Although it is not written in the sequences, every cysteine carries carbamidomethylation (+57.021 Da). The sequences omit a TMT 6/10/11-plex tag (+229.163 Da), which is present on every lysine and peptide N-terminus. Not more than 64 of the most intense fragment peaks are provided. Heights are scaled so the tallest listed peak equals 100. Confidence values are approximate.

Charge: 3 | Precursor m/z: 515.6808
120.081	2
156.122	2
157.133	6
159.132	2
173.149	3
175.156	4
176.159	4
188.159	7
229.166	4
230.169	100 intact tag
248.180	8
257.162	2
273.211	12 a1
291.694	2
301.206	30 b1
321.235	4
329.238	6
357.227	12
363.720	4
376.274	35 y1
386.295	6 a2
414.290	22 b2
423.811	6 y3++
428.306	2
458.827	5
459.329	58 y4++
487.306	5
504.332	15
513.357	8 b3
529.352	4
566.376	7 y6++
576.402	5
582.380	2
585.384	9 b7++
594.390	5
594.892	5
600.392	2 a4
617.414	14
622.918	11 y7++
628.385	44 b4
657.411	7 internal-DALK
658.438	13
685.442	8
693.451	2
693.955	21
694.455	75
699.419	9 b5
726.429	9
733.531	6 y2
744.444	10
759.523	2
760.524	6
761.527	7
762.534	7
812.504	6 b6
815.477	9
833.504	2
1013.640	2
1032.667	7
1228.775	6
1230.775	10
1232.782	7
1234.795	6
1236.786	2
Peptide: ALVDALKK
Chance of being right: 99%
Mods: only the fixed ones; Chemical formula: C63[13C]12H132N13[15N]3O17; Calculated mass: 1544.0270 Da; Matched intensity: 52%; Bond coverage: 7 of 7; From protein: Antiviral innate immune response receptor RIG-I (Rigi, Q6Q899); Residues: 639-646; Neutral mass: 1544.021 Da; Order taken from the database: none

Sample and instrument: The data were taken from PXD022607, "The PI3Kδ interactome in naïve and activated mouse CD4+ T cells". Material from Mus musculus was analysed. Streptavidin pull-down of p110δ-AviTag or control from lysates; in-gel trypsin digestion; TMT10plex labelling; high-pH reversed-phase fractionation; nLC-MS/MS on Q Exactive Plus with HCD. Sample conditions: material: CD4+ T cell blasts; extract: streptavidin affinity purification; mixed: p110δ-AviTag vs control pull-down, unstimulated vs TCR-stimulated. Proteolysis: trypsin. Acquisition: HCD on Q Exactive Plus.